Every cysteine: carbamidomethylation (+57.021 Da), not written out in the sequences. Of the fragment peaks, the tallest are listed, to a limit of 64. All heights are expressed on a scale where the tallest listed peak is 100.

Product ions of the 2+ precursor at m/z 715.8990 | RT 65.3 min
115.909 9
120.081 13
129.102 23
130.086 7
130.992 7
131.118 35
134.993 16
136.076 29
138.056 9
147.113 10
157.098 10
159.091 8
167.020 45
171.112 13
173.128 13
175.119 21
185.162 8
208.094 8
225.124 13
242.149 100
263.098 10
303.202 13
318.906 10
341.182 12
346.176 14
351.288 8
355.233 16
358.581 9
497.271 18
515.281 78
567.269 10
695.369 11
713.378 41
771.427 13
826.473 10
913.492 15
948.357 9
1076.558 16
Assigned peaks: y1-H2O 129.10, y1-NH3 130.09, imm(Y) 136.08, y1 147.11, internal-GV 157.10, b2-NH3 225.12, b2 242.15, y3 303.20, b3 355.23, y5 515.28, y7-H2O 695.37, y7 713.38, y8 826.47, y9 913.49, y10 1076.56
Call: LQLYSLPTPN(deam)GVK - low, 50%; alternatively IQLYSLPTPN(deam)GVK - low, 50%

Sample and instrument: Digestion of the proteins employed trypsin. Instrument and fragmentation method: Q Exactive, HCD.